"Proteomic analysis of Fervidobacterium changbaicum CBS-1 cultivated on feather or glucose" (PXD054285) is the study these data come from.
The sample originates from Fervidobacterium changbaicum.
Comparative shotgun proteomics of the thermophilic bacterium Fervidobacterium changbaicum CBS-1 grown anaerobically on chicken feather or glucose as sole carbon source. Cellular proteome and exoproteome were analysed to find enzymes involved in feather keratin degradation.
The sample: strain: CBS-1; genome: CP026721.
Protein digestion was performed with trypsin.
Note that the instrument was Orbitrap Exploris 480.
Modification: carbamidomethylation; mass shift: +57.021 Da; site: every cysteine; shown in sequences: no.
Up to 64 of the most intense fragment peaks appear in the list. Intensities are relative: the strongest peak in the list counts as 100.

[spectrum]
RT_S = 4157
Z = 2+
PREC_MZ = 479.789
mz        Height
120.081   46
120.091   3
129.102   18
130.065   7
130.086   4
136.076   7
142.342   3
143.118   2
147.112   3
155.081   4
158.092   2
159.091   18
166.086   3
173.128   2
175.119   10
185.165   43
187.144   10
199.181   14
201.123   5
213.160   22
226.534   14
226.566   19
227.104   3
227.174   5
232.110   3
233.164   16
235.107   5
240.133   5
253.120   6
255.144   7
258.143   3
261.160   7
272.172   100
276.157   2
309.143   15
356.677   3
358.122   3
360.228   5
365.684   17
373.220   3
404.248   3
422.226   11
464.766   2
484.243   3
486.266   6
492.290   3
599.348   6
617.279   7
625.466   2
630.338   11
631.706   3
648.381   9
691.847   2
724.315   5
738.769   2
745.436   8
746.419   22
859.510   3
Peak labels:
ion	m/z
y1+	175.12
y2+	272.17
y4+	486.27
y5+	599.35
y6+	746.42
y7+	859.51
b2+	213.16
b3+	360.23
y1-NH3+	158.09
y2-NH3+	255.14
a2+	185.17
internal-IF-CO	233.16
internal-IF	261.16
F immonium	120.08
First choice: VIFIVDPR (prob. 99%)
PTMs: none; Molecular formula: C46H75N11O11; Calculated monoisotopic mass: 957.5648 Da; Bond coverage: 6 of 7; Protein match: Small ribosomal subunit protein uS2 (rpsB, A0ABX5QSR8); Location: 160-167; Residues whose order the peaks leave open: V5-D6